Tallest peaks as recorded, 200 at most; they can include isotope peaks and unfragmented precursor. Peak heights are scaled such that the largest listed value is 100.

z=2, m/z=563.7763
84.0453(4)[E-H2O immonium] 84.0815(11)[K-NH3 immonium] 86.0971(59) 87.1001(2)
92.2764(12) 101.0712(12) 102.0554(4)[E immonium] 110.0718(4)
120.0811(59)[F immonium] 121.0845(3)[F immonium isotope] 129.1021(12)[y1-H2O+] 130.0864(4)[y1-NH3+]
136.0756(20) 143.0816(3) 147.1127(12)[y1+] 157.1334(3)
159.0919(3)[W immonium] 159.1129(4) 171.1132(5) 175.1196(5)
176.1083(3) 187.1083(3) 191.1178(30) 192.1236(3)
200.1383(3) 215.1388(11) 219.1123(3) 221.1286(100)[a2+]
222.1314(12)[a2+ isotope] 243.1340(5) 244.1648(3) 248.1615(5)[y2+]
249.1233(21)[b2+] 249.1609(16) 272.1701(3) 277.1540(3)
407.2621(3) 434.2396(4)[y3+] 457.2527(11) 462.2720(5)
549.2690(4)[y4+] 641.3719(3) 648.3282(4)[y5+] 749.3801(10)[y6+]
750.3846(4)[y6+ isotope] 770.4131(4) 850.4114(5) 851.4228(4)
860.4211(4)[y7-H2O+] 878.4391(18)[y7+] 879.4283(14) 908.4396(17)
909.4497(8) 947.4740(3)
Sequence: TFETVDWTK, secure, 99%
Mods: none; Calculated monoisotopic mass: 1125.5342 Da; Precursor error: +3.4 ppm; Intensity explained: 50%; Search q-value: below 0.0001; Protein match: Uncharacterized protein (THAPSDRAFT_3229, B8BX68); Location: 87-95; Precursor neutral mass: 1125.538 Da; Residues whose order the peaks leave open: T1-F2

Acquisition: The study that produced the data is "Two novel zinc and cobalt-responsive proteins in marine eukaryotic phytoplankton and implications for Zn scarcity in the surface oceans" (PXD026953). Conditions of this sample: organism: Thalassiosira pseudonana; strain: CCMP1335; material: whole cells; treatment: zinc added (no cobalt); time: log phase; medium: EDTA-buffered trace metal seawater medium. Protease for the digest: trypsin. The instrument in this experiment was Q Exactive.